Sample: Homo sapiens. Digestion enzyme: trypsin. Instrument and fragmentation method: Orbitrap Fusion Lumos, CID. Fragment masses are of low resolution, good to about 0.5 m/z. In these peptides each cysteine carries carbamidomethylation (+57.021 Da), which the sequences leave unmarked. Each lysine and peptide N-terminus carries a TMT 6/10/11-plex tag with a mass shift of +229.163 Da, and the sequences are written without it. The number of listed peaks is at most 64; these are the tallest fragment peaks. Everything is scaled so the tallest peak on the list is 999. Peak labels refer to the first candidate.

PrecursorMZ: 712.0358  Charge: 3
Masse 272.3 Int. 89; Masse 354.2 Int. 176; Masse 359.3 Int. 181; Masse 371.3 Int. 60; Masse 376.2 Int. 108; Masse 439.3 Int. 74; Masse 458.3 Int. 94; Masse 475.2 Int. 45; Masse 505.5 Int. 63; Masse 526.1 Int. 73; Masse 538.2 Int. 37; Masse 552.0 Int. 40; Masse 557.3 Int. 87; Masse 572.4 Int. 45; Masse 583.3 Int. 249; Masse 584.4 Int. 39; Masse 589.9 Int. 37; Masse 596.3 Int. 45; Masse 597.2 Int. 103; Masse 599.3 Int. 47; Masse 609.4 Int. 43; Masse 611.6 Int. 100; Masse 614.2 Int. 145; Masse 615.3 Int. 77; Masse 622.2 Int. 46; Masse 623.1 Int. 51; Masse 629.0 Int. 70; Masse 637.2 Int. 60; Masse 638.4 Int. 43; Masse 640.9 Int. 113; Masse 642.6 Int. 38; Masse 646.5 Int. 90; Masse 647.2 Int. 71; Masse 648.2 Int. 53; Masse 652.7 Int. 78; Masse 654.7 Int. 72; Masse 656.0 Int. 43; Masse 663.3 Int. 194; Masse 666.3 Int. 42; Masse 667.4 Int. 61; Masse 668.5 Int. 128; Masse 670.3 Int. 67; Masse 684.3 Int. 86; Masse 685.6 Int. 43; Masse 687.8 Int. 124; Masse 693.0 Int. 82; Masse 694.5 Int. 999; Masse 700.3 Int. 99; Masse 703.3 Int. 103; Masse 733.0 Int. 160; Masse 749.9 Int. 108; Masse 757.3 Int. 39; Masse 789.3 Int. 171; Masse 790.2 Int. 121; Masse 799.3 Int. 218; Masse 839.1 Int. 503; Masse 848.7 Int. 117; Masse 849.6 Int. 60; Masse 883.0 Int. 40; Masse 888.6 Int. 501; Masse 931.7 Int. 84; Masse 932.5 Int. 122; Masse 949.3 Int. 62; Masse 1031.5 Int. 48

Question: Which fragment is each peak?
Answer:
* 272.3 = y2
* 359.3 = y3
* 458.3 = y4
* 557.3 = y5
* 670.3 = y6
* 799.3 = y7
* 749.9 = y14(2+)
* 583.3 = b8(2+)
* 611.6 = b9(2+)
* 668.5 = b10(2+)
* 733.0 = b11(2+)
* 789.3 = b12(2+)
* 839.1 = b13(2+)
* 888.6 = b14(2+)
* 538.2 = b3-H3PO4
* 667.4 = b4-H3PO4
* 684.3 = b11-H3PO4(2+)
* 883.0 = b15-H3PO4(2+)

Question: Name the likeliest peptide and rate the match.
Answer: T[Phospho]PQEAITDGLEIVVSPR - 95% or TPQEAIT[Phospho]DGLEIVVSPR - 5%